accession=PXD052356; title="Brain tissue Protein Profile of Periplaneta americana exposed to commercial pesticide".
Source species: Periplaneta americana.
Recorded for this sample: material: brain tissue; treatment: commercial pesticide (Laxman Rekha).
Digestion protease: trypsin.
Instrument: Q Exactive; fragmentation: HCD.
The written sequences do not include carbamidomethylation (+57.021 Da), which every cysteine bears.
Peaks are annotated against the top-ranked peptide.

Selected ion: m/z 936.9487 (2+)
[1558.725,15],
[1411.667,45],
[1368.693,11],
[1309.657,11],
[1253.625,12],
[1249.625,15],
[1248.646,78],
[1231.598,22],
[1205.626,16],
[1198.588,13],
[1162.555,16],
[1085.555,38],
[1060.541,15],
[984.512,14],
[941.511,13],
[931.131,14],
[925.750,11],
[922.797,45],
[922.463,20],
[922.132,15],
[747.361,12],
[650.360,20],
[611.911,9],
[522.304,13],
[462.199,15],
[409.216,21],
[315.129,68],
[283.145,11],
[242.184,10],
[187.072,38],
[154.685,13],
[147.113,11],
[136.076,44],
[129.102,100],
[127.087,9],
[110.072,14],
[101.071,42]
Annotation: 101.071 -> Q immonium, 136.076 -> Y immonium, 187.072 -> b(2), 315.129 -> b(3), 409.216 -> y(3), 462.199 -> b(4), 522.304 -> y(4), 650.360 -> y(5), 984.512 -> y(7), 1085.555 -> y(8), 1231.598 -> y(9)-NH3, 1248.646 -> y(9)
Candidates, best first:
1) GEQFYYTYK[Carbamyl]QIYAR [80%]
Neutral mass: 1871.883 Da